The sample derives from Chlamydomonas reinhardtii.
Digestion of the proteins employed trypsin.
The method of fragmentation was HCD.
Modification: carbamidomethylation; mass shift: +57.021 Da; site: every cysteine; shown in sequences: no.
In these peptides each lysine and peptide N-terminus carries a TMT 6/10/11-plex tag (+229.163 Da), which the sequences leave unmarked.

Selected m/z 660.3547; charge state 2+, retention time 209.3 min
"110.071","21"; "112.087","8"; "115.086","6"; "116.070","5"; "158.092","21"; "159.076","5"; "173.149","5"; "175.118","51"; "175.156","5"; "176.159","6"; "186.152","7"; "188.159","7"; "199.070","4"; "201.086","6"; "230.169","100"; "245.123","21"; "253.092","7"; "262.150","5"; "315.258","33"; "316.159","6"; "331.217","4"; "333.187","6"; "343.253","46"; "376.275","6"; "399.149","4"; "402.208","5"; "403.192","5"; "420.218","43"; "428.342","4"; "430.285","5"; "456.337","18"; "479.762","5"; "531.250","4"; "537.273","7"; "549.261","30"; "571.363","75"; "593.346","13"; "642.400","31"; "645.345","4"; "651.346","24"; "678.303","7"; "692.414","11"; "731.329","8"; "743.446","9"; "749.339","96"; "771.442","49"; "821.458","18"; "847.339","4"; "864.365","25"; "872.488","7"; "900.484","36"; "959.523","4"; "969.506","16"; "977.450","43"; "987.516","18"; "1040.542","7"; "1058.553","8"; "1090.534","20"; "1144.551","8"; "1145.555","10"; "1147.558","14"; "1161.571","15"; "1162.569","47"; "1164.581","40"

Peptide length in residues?
It has 10 residues.

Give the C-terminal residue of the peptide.
R (arginine).

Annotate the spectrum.
| m/z | ion |
|---|---|
| 175.118 | y1 +R |
| 262.150 | y2 +S |
| 333.187 | y3 +A |
| 420.218 | y4 +S |
| 549.261 | y5 +E |
| 678.303 | y6 +E |
| 749.339 | y7 +A |
| 864.365 | y8 +D |
| 977.450 | y9 +L |
| 343.253 | b1 +L |
| 456.337 | b2 +L |
| 571.363 | b3 +D |
| 642.400 | b4 +A |
| 771.442 | b5 +E |
| 900.484 | b6 +E |
| 987.516 | b7 +S |
| 1058.553 | b8 +A |
| 158.092 | y1-17 |
| 245.123 | y2-17 |
| 316.159 | y3-17 |
| 402.208 | y4-18 |
| 403.192 | y4-17 |
| 531.250 | y5-18 |
| 731.329 | y7-18 |
| 847.339 | y8-17 |
| 969.506 | b7-18 |
| 1040.542 | b8-18 |
| 315.258 | a1 |
| 428.342 | a2 |
| 743.446 | a5 |
| 872.488 | a6 |
| 959.523 | a7 |
| 651.346 | prec-18^2 |
| 159.076 | internal SA |
| 201.086 | internal AE |
| 112.087 | immonium R-17 |
| 230.169 | cleaved tag |

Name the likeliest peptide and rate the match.
LLDAEESASR
Assignment confidence: near certain
Alternative assignments: none close

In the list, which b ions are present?
b1, b2, b3, b4, b5, b6, b7 and b8.